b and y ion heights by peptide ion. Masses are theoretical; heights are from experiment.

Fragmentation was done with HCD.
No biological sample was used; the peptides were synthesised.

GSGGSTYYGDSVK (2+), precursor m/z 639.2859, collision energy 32
145.061 | 293 = b2
147.113 | 605 = y1
202.082 | 175 = b3
259.104 | 246 = b4
333.213 | 196 = y3
346.136 | 66 = b5
416.198 | 65 = y7++
448.240 | 72 = y4
505.262 | 632 = y5
668.325 | 999 = y6
831.388 | 823 = y7
932.436 | 727 = y8
1019.468 | 381 = y9
1076.490 | 222 = y10
1133.511 | 314 = y11

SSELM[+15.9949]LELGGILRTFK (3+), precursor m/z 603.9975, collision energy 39
147.113 | 153 = y1
175.071 | 252 = b2
276.169 | 14 = y4++
294.181 | 67 = y2
304.114 | 215 = b3
332.711 | 12 = y5++
389.253 | 26 = y6++
395.229 | 66 = y3
417.198 | 67 = b4
417.763 | 50 = y7++
446.274 | 157 = y8++
502.816 | 205 = y9++
551.330 | 139 = y4
564.233 | 37 = b5
567.338 | 140 = y10++
623.880 | 154 = y11++
664.414 | 284 = y5
677.317 | 11 = b6
697.397 | 81 = y12++
753.939 | 34 = y13++
777.498 | 86 = y6
806.360 | 11 = b7
834.520 | 258 = y7
891.541 | 999 = y8
1004.625 | 637 = y9
1133.668 | 327 = y10
1246.752 | 192 = y11

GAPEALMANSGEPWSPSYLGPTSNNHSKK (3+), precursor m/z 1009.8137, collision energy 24
147.113 | 34 = y1
226.119 | 30 = b3
355.161 | 111 = b4
362.240 | 50 = y3
426.198 | 289 = b5
506.762 | 118 = y9++
535.273 | 315 = y10++
539.282 | 397 = b6
591.815 | 117 = y11++
670.323 | 296 = b7
673.347 | 44 = y12++
716.863 | 37 = y13++
741.360 | 181 = b8
765.389 | 334 = y14++
808.905 | 302 = y15++
855.403 | 68 = b9
942.435 | 110 = b10
950.471 | 817 = y17++
999.456 | 58 = b11
1012.517 | 135 = y9
1014.992 | 142 = y18++
1043.503 | 302 = y19++
1069.538 | 229 = y10
1087.019 | 401 = y20++
1128.499 | 113 = b12
1144.041 | 657 = y21++
1179.559 | 999 = y22++
1182.623 | 59 = y11
1245.079 | 945 = y23++
1301.621 | 499 = y24++
1337.140 | 282 = y25++
1345.686 | 38 = y12
1401.661 | 79 = y26++
1411.631 | 45 = b14
1441.164 | 48 = b28++
1450.188 | 92 = y27++
1529.771 | 116 = y14

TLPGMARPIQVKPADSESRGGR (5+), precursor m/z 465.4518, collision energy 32
175.119 | 44 = y1
215.139 | 131 = b2
266.651 | 133 = y5++
344.500 | 119 = y10+++
374.688 | 253 = y7++
387.199 | 20 = y11+++
432.202 | 39 = y8++
467.720 | 92 = y9++
516.247 | 999 = y10++
533.297 | 22 = b10++
571.291 | 20 = b6
580.294 | 77 = y11++
608.666 | 73 = y17+++
629.829 | 60 = y12++
652.346 | 119 = y18+++
671.353 | 588 = y19+++
693.858 | 26 = y13++
798.926 | 36 = y15++

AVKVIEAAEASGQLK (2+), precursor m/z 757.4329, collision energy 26
147.113 | 67 = y1
171.113 | 53 = b2
260.197 | 74 = y2
299.208 | 269 = b3
388.255 | 18 = y3
398.276 | 896 = b4
445.277 | 106 = y4
491.782 | 7 = b10++
511.360 | 311 = b5
532.309 | 154 = y5
535.298 | 11 = b11++
603.346 | 184 = y6
627.838 | 13 = b13++
640.403 | 167 = b6
672.380 | 970 = y13++
711.440 | 144 = b7
721.914 | 63 = y14++
732.389 | 233 = y7
782.477 | 101 = b8
803.426 | 366 = y8
874.463 | 462 = y9
911.520 | 81 = b9
982.557 | 56 = b10
1003.505 | 720 = y10
1069.589 | 40 = b11
1116.589 | 999 = y11
1126.610 | 16 = b12
1215.658 | 511 = y12
1254.669 | 38 = b13
1343.753 | 59 = y13
1367.753 | 27 = b14

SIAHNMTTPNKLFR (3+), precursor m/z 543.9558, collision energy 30
175.119 | 258 = y1
201.123 | 527 = b2
272.160 | 72 = b3
282.187 | 48 = y4++
322.187 | 211 = y2
339.208 | 65 = y5++
378.179 | 37 = b7++
387.735 | 999 = y6++
409.219 | 134 = b4
428.703 | 16 = b8++
435.271 | 436 = y3
438.259 | 136 = y7++
488.782 | 46 = y8++
523.262 | 217 = b5
554.303 | 111 = y9++
563.366 | 257 = y4
598.298 | 16 = b11++
611.324 | 511 = y10++
654.303 | 167 = b6
654.840 | 17 = b12++
677.409 | 330 = y5
679.854 | 518 = y11++
715.372 | 959 = y12++
728.374 | 22 = b13++
755.350 | 117 = b7
771.914 | 17 = y13++
774.462 | 985 = y6
856.398 | 105 = b8
875.510 | 163 = y7
976.557 | 153 = y8
1107.598 | 96 = y9
1221.641 | 167 = y10